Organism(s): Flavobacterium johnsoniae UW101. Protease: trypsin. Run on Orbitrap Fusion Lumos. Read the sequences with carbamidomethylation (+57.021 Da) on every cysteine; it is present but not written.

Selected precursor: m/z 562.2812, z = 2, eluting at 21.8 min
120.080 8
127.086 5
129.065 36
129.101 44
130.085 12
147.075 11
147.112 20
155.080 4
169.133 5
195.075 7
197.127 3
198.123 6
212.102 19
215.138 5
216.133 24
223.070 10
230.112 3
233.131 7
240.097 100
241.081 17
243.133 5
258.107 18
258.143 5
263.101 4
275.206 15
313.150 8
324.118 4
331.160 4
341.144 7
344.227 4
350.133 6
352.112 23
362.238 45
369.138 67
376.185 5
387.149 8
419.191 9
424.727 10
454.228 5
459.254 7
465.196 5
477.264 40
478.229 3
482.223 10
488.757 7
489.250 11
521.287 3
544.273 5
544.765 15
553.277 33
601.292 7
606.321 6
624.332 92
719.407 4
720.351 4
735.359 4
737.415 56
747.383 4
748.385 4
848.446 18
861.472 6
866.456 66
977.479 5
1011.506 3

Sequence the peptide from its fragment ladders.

The 2+ precursor ion, m/z 562.2812, has neutral mass 1122.548 Da.

Start at 19.018 (water plus a proton) and follow the y series from the C-terminus:
y1 147.112: +128.094 = K
y2 275.206: +128.094 = K
y3 362.238: +87.032 = S
y4 477.264: +115.026 = D
y5 624.332: +147.068 = F
y6 737.415: +113.083 = L/I
y7 866.456: +129.041 = E
Subtract the last y ion from the whole peptide (MH+): 257.10 = maybe A + W, or C(+57.02) + P, or E + Q; order not shown

b series read N-terminus first; origin at a proton (1.007):
b2 258.107: +257.100 = maybe A + W, or C(+57.02) + P, or E + Q; order not shown
b3 387.149: +129.042 = E

The steps fix [257.100 Da]ELFDSKK, where a mass stands for residues that they leave open. I and L are not distinguished.

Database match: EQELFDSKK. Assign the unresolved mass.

EQ accounts for the 257.100 gap (calc. 257.101).
The peptide's calculated mass is 1122.556 Da.

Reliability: confident, 99%
Assigned peaks: {"Imm-F": 120.080, "y1-H2O": 129.101, "y1-NH3": 130.085, "y1": 147.112, "int. SK-H2O": 198.123, "int. EL-CO": 215.138, "int. SK": 216.133, "a2": 230.112, "b2-H2O": 240.097, "b2-NH3": 241.081, "int. EL": 243.133, "b2": 258.107, "int. FD": 263.101, "y2": 275.206, "int. DSK-H2O": 313.150, "int. DSK": 331.160, "y3-H2O": 344.227, "int. FDS": 350.133, "y3": 362.238, "b3-H2O": 369.138, "int. LFD": 376.185, "b3": 387.149, "y7-H2O^2+": 424.727, "y4-H2O": 459.254, "y4": 477.264, "int. FDSK": 478.229, "b4-H2O": 482.223, "y8-H2O^2+": 488.757, "y8-NH3^2+": 489.250, "p-H2O^2+": 553.277, "y5-H2O": 606.321, "y5": 624.332, "y6-H2O": 719.407, "y6": 737.415, "y7-H2O": 848.446, "y7": 866.456}